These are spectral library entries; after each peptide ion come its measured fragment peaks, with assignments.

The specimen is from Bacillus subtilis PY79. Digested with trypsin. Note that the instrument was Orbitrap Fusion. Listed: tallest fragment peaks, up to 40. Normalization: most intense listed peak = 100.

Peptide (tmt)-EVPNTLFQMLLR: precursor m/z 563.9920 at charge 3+
101.067 8
113.060 13
120.081 29 F immonium
123.081 22
137.096 7
169.086 8
175.120 18 y1+
178.233 21
217.123 8
220.187 7
221.154 8
229.143 10
230.171 22 intact tag
248.182 87
259.270 100
271.178 6 y2-NH3+
276.135 15 int(FQ)
359.214 26 b1+
376.277 12
385.717 7
401.289 9 y3+
405.360 7
430.287 11 a2+
458.283 86 b2+
473.285 6
529.320 7
532.330 24 y4+
572.359 7
642.382 7
643.362 13 y5-NH3+
660.388 30 y5+
669.379 43 b4+
676.389 15
742.432 11 a5+
752.417 29 b5-H2O+
770.427 31 b5+
807.457 85 y6+
837.505 8
883.513 7 b6+
920.541 12 y7+
Match confidence: near certain, 99%

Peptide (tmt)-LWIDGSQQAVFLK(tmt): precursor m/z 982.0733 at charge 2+
110.071 2
120.081 2 F immonium
159.092 2 W immonium
176.160 5
178.233 11
188.160 5
230.171 47 intact tag
248.181 12
259.268 100
315.260 16 a1+
343.255 29 b1+
376.277 21 y1+
485.346 2
489.362 11 y2+
501.341 6 a2+
529.336 21 b2+
542.332 2
614.423 2 a3+
636.431 18 y3+
642.420 8 b3+
735.499 7 y4+
757.447 23 b4+
806.538 5 y5+
814.469 5 b5+
873.509 3 a6+
883.491 2 b6-H2O+
901.504 4 b6+
917.565 2 y6-NH3+
934.597 3 y6+
1001.567 2 a7+
1029.559 7 b7+
1046.590 3
1062.656 2 y7+
1129.624 3 a8+
1157.619 10 b8+
1206.705 6 y9+
1228.659 11 b9+
1321.734 3 y10+
1327.728 4 b10+
1434.826 2 y11+
Match confidence: near certain, 99%

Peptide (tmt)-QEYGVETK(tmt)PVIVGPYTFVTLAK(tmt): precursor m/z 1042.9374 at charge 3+
176.160 5
188.160 4
230.171 41 intact tag
248.182 12
259.274 100
330.236 3 a1+
358.231 6 b1+
376.278 17 y1+
433.300 3
447.316 11 y2+
487.275 11 b2+
560.401 8 y3+
650.340 4 b3+
661.449 13 y4+
707.361 8 b4+
760.519 6 y5+
778.436 3 a5+
781.961 4
806.432 6 b5+
852.502 4
887.581 3
907.586 4 y6+
935.476 8 b6+
1008.643 3 y7+
1022.243 5
1036.531 3 b7+
1053.551 5
1236.656 6
1268.749 4 y9+
1325.779 8 y10+
1365.786 12 a8+
1393.782 31 b8+
1490.840 6 b9+
1561.911 23 a10+
1589.907 38 b10+
1674.995 7 a11+
1702.992 19 b11+
1802.059 13 b12+
1859.081 10 b13+
2905.578 5
Match confidence: near certain, 99%